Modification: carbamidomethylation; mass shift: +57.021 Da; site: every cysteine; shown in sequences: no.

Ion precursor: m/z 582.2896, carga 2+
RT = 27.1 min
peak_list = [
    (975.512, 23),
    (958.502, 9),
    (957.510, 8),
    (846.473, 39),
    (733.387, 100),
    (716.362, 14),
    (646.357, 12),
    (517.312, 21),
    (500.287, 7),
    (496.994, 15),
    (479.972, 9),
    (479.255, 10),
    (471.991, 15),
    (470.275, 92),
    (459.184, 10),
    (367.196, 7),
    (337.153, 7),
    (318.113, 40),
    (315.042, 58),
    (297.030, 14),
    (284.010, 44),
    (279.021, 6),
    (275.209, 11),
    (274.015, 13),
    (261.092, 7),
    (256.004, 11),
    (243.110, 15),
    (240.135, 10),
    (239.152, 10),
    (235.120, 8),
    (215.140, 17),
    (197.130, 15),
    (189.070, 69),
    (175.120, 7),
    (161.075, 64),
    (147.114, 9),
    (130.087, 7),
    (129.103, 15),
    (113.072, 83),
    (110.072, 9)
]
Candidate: GMEISENQKK, probability 99%
Theoretical neutral mass: 1162.5652 Da
Precursor mass error: -0.5 ppm
Explained intensity: 52%
Backbone bonds with an ion: 7 of 9
Neutral mass: 1162.565 Da
Residues the ladder does not order: G1-M2, N7-Q8
Assignments: 147.114 y1 | 275.209 y2 | 517.312 y4 | 646.357 y5 | 733.387 y6 | 367.196 y6(2+) | 846.473 y7 | 975.512 y8 | 189.070 b2 | 318.113 b3 | 129.103 y1-18 | 130.087 y1-17 | 500.287 y4-17 | 716.362 y6-17 | 957.510 y8-18 | 479.255 y8-18(2+) | 161.075 a2 | 243.110 int. NQ | 261.092 int. ME | 459.184 int. SENQ

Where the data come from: Derived from Homo sapiens. Dissociation method: HCD.